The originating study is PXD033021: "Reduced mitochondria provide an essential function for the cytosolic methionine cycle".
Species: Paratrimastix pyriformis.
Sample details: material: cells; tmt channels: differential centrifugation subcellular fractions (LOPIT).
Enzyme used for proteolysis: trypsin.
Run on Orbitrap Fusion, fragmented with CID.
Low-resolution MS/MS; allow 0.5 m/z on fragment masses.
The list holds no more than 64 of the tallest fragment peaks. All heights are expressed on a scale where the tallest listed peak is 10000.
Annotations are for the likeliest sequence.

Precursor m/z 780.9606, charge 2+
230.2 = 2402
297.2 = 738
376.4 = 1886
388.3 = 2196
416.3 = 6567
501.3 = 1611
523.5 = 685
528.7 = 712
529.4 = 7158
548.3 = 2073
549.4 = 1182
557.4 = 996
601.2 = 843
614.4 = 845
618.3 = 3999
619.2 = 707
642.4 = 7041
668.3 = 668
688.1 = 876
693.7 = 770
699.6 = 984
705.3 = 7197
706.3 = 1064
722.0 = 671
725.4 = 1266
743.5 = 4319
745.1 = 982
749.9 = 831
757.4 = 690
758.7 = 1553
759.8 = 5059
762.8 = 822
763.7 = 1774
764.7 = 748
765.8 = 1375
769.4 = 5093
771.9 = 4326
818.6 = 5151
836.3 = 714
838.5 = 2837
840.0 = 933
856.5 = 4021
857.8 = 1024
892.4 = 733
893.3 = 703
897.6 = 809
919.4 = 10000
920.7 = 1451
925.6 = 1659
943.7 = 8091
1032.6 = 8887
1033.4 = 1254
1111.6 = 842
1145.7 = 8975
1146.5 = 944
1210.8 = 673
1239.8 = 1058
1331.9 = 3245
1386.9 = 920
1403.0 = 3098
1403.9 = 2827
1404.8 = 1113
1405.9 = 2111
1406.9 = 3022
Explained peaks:
618.3: y_5
705.3: y_6
818.6: y_7
919.4: y_8
1032.6: y_9
1145.7: y_10
416.3: b_1
529.4: b_2
642.4: b_3
743.5: b_4
856.5: b_5
943.7: b_6
1111.6: b_8
1239.8: b_9
1386.9: b_10
601.2: y_5-NH3
725.4: b_4-H2O
838.5: b_5-H2O
925.6: b_6-H2O
388.3: a_1
501.3: a_2
614.4: a_3
771.9: p-H2O²⁺
619.2: y_5 13C
706.3: y_6 13C
1033.4: y_9 13C
1146.5: y_10 13C
Best match: [TMT6plex]-WLLTLSPAQFR (confidence 0.99)
PTMs: a TMT 6/10/11-plex tag on the N-terminus
Molecular formula: C72[13C]4H118N17[15N]O17
Precursor mass error: +2.5 ppm
Intensity explained: 65%
Source protein: Glycogen debranching enzyme (PAPYR_5993, A0ABQ8UKS1)
Position in protein: 267-277
Species: Paratrimastix pyriformis
Neutral mass: 1559.907 Da
Stretches of unproven order: P7-A8